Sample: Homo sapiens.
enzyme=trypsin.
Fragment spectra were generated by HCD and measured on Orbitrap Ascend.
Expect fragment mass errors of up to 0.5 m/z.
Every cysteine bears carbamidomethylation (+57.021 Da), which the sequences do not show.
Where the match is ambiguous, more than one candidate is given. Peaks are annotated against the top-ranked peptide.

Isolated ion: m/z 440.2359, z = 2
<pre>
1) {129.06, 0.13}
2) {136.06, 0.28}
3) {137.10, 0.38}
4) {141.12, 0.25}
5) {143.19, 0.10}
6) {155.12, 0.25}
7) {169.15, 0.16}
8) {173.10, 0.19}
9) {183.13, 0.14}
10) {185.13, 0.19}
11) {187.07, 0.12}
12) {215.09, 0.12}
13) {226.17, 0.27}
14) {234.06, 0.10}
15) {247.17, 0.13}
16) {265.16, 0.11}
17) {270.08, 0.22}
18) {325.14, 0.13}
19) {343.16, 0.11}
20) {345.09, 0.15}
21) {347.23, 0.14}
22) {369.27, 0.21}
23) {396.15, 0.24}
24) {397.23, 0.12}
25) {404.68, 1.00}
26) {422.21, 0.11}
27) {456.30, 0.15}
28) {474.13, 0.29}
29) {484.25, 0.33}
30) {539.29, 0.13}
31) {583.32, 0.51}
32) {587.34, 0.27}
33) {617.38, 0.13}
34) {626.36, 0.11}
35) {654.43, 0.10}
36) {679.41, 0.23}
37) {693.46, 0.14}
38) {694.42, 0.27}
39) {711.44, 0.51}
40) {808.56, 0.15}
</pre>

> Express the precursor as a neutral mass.
First m/z − 1.00728, then × 2: 878.457 Da.

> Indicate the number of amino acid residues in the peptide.
A total of 8 residues.

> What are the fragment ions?
155.12 = y1, 270.08 = y2, 369.27 = y3, 484.25 = y4, 583.32 = y5, 711.44 = y6, 808.56 = y7, 404.68 = y7(2+), 169.15 = b2, 396.15 = b4, 137.10 = y1-H2O, 141.12 = a2

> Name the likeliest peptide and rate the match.
APQVDVDK[Label:13C(6)15N(2)] (99%)

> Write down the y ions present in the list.
y1, y2, y3, y4, y5, y6 and y7.

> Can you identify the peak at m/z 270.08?
Ion y2 is the peak at m/z 270.08: the last 2 residues (DK), charge 1+.